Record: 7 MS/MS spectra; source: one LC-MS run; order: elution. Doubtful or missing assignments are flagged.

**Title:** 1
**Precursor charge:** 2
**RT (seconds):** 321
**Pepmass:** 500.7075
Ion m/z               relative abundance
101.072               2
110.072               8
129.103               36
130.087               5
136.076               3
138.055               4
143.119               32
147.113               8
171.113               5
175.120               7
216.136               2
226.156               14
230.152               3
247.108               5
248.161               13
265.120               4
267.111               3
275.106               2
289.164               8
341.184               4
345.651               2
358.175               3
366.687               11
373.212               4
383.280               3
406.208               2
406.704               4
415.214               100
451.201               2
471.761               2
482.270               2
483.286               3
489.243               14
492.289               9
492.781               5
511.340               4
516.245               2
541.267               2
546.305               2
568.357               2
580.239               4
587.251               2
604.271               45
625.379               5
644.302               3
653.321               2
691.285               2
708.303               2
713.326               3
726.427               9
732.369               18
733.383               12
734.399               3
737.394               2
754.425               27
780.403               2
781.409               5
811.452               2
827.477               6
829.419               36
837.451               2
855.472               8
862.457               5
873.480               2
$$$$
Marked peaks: 175.120 -> y1 +R, 451.201 -> y3 +EM(ox), 580.239 -> y4 +E, 708.303 -> y5 +Q, 644.302 -> y5-CH4SO, 691.285 -> y5-NH3, 345.651 -> y5-H2O^2, 275.106 -> b2-H2O, 265.120 -> a2, 101.072 -> imm(Q), 136.076 -> imm(Y)
Putative peptide: EYQEEM(ox)R
Posterior probability: 0.90
Calculated monoisotopic mass: 999.3968 Da
Precursor error: +3.7 ppm
Cleavages seen: 4 of 6
Species: Acididesulfobacillus acetoxydans

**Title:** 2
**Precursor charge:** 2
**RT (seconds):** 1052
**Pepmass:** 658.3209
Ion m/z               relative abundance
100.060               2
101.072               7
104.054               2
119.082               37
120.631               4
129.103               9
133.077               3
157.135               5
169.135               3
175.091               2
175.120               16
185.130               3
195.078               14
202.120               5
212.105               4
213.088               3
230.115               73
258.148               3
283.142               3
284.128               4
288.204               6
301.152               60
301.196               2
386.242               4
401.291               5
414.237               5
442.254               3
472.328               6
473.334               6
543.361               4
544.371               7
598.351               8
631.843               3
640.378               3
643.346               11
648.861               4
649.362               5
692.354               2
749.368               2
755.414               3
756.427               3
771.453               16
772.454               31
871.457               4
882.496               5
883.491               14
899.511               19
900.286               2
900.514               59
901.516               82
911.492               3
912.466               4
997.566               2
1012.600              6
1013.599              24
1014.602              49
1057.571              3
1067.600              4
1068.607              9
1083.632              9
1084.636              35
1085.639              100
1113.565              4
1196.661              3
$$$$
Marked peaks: 175.120 -> y1 +R, 643.346 -> y5, 756.427 -> y6 +I, 871.457 -> y7 +D, 1113.565 -> y10 +GGQ, 175.091 -> a2, 101.072 -> imm(Q), 104.054 -> imm(M)
Putative peptide: MAGGQDIPIEER
Posterior probability: 0.90
Calculated monoisotopic mass: 1314.6238 Da
Precursor error: +2.6 ppm
Cleavages seen: 5 of 11
Species: Acididesulfobacillus acetoxydans
Probable second peptide in the scan: TQAIQNNAALLR (2+, m/z 656.88): 230.115 -> b2, 288.204 -> y2, 301.152 -> b3, 401.291 -> y3, 414.237 -> b4, 472.328 -> y4, 543.361 -> y5, 771.453 -> y7, 899.511 -> y8, 1012.600 -> y9, 1083.632 -> y10

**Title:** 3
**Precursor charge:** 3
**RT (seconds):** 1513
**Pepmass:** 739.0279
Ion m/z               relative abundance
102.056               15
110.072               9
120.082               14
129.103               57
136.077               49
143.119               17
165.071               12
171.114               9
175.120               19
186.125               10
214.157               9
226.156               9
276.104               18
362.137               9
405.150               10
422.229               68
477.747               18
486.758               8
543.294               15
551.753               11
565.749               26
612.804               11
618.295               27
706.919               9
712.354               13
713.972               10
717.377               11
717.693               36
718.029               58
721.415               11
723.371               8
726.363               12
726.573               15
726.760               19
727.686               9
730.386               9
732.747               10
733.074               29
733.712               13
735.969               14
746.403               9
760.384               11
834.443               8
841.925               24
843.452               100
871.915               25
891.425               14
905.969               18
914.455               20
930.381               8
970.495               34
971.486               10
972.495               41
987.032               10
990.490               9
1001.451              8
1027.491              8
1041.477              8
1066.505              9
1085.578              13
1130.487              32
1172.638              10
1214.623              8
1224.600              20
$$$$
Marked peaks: 175.120 -> y1 +R, 618.295 -> y4 +WQE, 746.403 -> y5 +K, 843.452 -> y6 +P, 422.229 -> y6^2, 972.495 -> y7 +E, 486.758 -> y7^2, 1085.578 -> y8 +I, 543.294 -> y8^2, 1214.623 -> y9 +E, 760.384 -> y12^2 +SFA, 841.925 -> y13^2 +Y, 905.969 -> y14^2 +K, 970.495 -> y15^2 +E, 276.104 -> b2 +M(ox)Q, 405.150 -> b3 +E, 1001.451 -> b8, 1130.487 -> b9 +E, 565.749 -> b9^2, 477.747 -> y7-H2O^2, 717.693 -> prec-CH4SO^3, 226.156 -> int PK, 102.056 -> imm(E), 120.082 -> imm(F), 136.077 -> imm(Y), 718.029 -> prec-CH4SO^3+i
Putative peptide: M(ox)QEKYSFAEIEPKWQER
Posterior probability: 0.99
Calculated monoisotopic mass: 2214.0416 Da
Precursor error: +9.2 ppm
Cleavages seen: 11 of 16
Species: Acididesulfobacillus acetoxydans

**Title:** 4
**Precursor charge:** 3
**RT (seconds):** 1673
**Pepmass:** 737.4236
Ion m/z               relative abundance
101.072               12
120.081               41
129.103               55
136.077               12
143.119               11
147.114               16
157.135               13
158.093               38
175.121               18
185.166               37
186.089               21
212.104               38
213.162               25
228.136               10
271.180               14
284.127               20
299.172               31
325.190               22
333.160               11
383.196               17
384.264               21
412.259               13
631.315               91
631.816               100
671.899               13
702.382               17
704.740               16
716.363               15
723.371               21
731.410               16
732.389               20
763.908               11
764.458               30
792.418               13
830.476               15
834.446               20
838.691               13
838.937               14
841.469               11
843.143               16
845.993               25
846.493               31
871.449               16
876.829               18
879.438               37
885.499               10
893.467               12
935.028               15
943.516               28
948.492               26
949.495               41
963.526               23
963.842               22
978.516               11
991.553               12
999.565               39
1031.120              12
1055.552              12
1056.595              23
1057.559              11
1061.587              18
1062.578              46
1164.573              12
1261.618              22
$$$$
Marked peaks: 147.114 -> y1 +K, 702.382 -> y7, 830.476 -> y8 +K, 885.499 -> y17^2, 935.028 -> y18^2 +V, 999.565 -> y19^2 +E, 213.162 -> b2 +VL, 129.103 -> y1-H2O, 841.469 -> y16-NH3^2, 185.166 -> a2, 731.410 -> prec-H2O^3, 101.072 -> imm(Q)
Putative peptide: VLEVARTGLEQALKEQGIGAK
Posterior probability: 0.90
Calculated monoisotopic mass: 2209.2430 Da
Precursor error: +2.7 ppm
Cleavages seen: 6 of 20
Species: Acididesulfobacillus acetoxydans

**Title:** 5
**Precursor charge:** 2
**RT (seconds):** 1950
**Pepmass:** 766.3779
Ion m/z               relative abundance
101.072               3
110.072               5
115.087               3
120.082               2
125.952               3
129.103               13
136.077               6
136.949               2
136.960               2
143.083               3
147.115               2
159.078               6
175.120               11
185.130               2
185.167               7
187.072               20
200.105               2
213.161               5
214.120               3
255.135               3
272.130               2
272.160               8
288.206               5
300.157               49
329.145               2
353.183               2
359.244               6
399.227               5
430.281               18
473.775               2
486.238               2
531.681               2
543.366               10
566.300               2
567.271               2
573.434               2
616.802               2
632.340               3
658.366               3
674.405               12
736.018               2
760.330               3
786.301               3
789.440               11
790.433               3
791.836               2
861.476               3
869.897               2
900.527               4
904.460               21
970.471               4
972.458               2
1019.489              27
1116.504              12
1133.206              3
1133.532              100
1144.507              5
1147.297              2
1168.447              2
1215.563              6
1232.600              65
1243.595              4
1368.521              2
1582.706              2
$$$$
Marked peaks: 175.120 -> y1 +R, 288.206 -> y2 +L, 359.244 -> y3 +A, 430.281 -> y4 +A, 543.366 -> y5 +I, 674.405 -> y6 +M, 789.440 -> y7 +D, 904.460 -> y8 +D, 1019.489 -> y9 +D, 1133.532 -> y10 +N, 567.271 -> y10^2, 1232.600 -> y11 +V, 616.802 -> y11^2, 187.072 -> b2 +DA, 300.157 -> b3 +I, 399.227 -> b4 +V, 1116.504 -> y10-NH3, 1215.563 -> y11-NH3, 159.078 -> a2, 272.160 -> a3, 115.087 -> int AA-CO, 143.083 -> int AA, 185.130 -> int AI, 185.167 -> int IV-CO, 213.161 -> int IV, 214.120 -> int VN, 329.145 -> int VND
Putative peptide: DAIVNDDDMIAALR
Posterior probability: 0.99
Calculated monoisotopic mass: 1530.7348 Da
Precursor error: +4.2 ppm
Cleavages seen: 12 of 13
Species: Acididesulfobacillus acetoxydans

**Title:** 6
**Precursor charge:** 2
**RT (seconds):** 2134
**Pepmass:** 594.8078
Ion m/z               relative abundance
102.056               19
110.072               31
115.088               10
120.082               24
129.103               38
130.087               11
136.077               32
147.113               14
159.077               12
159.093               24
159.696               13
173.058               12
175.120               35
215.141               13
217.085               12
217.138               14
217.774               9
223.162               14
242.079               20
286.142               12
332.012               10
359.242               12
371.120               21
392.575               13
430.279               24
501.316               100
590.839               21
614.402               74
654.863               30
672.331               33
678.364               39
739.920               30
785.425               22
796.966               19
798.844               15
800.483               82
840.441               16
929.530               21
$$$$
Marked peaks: 175.120 -> y1 +R, 359.242 -> y3 +AL, 430.279 -> y4 +A, 501.316 -> y5 +A, 614.402 -> y6 +L, 800.483 -> y7 +W, 929.530 -> y8 +E, 173.058 -> b2 +DG, 242.079 -> b3-H2O, 371.120 -> b4-H2O, 217.085 -> int SE, 102.056 -> imm(E), 159.093 -> imm(W)
Putative peptide: DGSEWLAAALR
Posterior probability: 0.99
Calculated monoisotopic mass: 1187.5935 Da
Precursor error: +6.4 ppm
Cleavages seen: 8 of 10
Species: Acididesulfobacillus acetoxydans

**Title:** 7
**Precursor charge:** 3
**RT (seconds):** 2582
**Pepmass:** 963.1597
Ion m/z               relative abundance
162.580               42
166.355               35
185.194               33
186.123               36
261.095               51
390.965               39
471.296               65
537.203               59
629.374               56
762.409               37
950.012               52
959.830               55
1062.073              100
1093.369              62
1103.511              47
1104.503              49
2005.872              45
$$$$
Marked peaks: 471.296 -> y5, 629.374 -> y7 +GT, 1062.073 -> y20^2, 261.095 -> b2 +ME, 537.203 -> b4 +FE, 186.123 -> y2-H2O
Putative peptide: MEFEVEPFQNFVQGNHLVIGTPGIGK
Posterior probability: 0.60

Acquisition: Organism of origin: Acididesulfobacillus acetoxydans. Experimental condition: strain: DSM 29876; material: cells; medium: anoxic basal medium with glycerol and yeast extract; time: mid-exponential phase; treatment: sulfate as electron acceptor (20 mM sulfate). Proteins were digested with trypsin. The spectra come from Orbitrap Exploris 480, and fragmentation was by HCD.